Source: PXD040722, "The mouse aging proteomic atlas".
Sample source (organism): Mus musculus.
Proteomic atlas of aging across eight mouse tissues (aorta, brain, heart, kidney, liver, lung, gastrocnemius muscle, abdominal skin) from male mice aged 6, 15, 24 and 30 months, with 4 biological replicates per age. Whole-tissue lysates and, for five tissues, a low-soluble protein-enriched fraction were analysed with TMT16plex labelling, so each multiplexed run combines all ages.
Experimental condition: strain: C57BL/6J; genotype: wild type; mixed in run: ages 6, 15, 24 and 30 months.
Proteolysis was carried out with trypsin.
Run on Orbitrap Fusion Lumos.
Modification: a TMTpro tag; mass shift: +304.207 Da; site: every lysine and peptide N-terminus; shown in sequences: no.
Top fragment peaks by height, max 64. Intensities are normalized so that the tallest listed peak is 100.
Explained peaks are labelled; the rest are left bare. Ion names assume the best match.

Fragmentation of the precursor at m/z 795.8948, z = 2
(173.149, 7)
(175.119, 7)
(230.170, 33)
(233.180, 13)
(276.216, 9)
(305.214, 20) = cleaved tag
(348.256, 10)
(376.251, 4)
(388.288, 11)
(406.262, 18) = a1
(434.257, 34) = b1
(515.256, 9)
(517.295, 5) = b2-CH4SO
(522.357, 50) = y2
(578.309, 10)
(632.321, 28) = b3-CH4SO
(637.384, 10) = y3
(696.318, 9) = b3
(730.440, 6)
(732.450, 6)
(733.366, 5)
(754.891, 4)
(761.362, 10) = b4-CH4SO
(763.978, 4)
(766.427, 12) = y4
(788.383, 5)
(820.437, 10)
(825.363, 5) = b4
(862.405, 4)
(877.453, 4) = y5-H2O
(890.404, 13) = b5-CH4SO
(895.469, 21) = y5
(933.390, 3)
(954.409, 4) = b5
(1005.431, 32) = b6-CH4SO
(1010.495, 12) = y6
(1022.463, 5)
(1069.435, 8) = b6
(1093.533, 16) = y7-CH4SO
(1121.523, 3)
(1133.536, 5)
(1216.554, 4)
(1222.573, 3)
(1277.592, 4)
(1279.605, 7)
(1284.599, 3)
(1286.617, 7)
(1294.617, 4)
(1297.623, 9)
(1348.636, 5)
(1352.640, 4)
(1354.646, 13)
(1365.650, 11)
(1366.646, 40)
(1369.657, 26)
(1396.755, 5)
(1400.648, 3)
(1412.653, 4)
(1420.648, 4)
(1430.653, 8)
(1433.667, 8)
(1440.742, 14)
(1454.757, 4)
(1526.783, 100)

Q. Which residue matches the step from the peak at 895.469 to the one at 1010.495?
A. A difference of 115.026 is observed; it matches aspartate (D), residue mass 115.027.

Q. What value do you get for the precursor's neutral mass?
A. Using (m/z − 1.00728) × 2, the mass is 1589.775 Da.

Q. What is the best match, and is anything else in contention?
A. EM(ox)DEEDKA
Confidence: firm, 99%

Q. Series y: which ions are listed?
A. y2, y3, y4, y5 and y6.

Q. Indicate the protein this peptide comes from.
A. Translation machinery-associated protein 7 (Tma7, Q8K003), residues 21 to 28.